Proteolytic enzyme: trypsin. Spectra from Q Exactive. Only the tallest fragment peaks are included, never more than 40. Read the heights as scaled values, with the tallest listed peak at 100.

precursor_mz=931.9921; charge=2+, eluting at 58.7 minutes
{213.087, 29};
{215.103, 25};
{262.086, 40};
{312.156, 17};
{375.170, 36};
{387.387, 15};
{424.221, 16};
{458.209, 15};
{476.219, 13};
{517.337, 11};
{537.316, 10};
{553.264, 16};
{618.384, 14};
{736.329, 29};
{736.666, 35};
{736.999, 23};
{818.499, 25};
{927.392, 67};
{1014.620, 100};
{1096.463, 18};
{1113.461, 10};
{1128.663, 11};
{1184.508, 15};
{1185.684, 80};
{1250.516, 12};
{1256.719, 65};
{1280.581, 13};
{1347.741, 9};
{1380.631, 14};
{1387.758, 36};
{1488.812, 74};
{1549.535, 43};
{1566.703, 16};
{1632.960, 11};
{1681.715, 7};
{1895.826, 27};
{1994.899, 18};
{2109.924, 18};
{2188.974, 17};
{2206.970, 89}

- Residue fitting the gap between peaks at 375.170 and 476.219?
  The gap amounts to 101.049; the matching residue is threonine (T) at residue mass 101.048.

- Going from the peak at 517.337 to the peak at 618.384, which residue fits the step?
  Taking the difference yields 101.047, in agreement with threonine (T), residue mass 101.048.

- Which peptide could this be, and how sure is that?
  M[Oxidation]NITMAGNPVSLTGTLVK, confident, 99%

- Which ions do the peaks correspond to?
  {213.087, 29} ?;
{215.103, 25} ?;
{262.086, 40} b2;
{312.156, 17} ?;
{375.170, 36} b3;
{387.387, 15} ?;
{424.221, 16} ?;
{458.209, 15} b4-H2O;
{476.219, 13} b4;
{517.337, 11} y5;
{537.316, 10} ?;
{553.264, 16} ?;
{618.384, 14} y6;
{736.329, 29} ?;
{736.666, 35} ?;
{736.999, 23} ?;
{818.499, 25} y8;
{927.392, 67} ?;
{1014.620, 100} y10;
{1096.463, 18} ?;
{1113.461, 10} ?;
{1128.663, 11} y11;
{1184.508, 15} ?;
{1185.684, 80} y12;
{1250.516, 12} ?;
{1256.719, 65} y13;
{1280.581, 13} ?;
{1347.741, 9} ?;
{1380.631, 14} ?;
{1387.758, 36} y14;
{1488.812, 74} y15;
{1549.535, 43} ?;
{1566.703, 16} ?;
{1632.960, 11} ?;
{1681.715, 7} ?;
{1895.826, 27} ?;
{1994.899, 18} ?;
{2109.924, 18} ?;
{2188.974, 17} ?;
{2206.970, 89} ?

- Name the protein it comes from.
  Thiol peroxidase (FUT82_11250, A0AAE6IV94, Treponema phagedenis), residues 1 to 18 (shared; other genes: 1).